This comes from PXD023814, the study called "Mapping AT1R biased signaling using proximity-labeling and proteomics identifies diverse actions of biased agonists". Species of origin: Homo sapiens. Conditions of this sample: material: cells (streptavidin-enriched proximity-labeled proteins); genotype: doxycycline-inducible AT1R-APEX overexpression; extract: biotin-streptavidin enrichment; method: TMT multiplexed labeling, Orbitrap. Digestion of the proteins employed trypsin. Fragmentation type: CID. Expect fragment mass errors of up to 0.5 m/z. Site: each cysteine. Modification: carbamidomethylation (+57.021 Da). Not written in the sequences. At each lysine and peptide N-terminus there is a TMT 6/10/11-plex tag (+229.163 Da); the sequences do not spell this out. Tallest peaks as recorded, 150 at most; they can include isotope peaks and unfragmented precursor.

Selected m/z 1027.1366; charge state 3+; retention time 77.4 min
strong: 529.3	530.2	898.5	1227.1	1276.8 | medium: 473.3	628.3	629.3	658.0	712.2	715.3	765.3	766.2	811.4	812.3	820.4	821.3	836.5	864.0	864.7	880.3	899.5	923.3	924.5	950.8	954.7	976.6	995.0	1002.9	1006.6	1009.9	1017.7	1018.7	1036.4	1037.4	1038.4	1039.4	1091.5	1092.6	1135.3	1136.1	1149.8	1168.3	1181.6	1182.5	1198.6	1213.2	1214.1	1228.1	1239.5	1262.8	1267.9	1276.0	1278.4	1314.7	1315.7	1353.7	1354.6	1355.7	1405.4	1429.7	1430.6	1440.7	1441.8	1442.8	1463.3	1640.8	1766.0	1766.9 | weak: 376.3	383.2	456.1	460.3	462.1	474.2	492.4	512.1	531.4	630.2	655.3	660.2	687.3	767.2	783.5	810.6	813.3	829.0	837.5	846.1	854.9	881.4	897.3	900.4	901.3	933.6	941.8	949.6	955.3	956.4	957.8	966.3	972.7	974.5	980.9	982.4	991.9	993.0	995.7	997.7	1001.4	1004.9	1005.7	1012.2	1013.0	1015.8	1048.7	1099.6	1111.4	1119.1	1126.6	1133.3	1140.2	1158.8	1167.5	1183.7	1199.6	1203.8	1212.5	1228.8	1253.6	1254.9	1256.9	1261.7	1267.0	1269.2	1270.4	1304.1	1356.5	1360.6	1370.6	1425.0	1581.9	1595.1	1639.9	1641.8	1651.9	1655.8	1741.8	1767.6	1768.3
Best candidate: MMYGVSPWGDSPIDFEDSAHVPCPR 99%
PTMs: only the fixed ones
Monoisotopic mass: 3078.3877 Da
Intensity explained: 44%
Protein's organism: Homo sapiens
Measured neutral mass: 3078.388 Da
Residues the ladder does not order: M1-M2, G4-V5, P7-W8, G9-D10, P12-I13, P22-R25
Peaks accounted for:
ion	m/z
b2	492.4
y4	529.3
y4 M+1	530.2
y5	628.3
y5 M+1	629.3
b3	655.3
y11(2+)	658.0
y12(2+)	715.3
y6	765.3
y6 M+1	766.2
b5	811.4
b5 M+1	812.3
y14(2+)	820.4
y7	836.5
y7 M+1	837.5
y15(2+)	864.0
b6	898.5
b6 M+1	899.5
y8	923.3
y8 M+1	924.5
y9	1038.4
y9 M+1	1039.4
y19(2+)	1091.5
y20(2+)	1135.3
y10	1167.5
b8	1181.6
y22(2+)	1213.2
b21(2+)	1276.0
y11	1314.7
y11 M+1	1315.7
b10	1353.7
b10 M+1	1354.6
y12	1429.7
y12 M+1	1430.6
b11	1440.7
y14	1639.9
b14	1766.0
b14 M+1	1766.9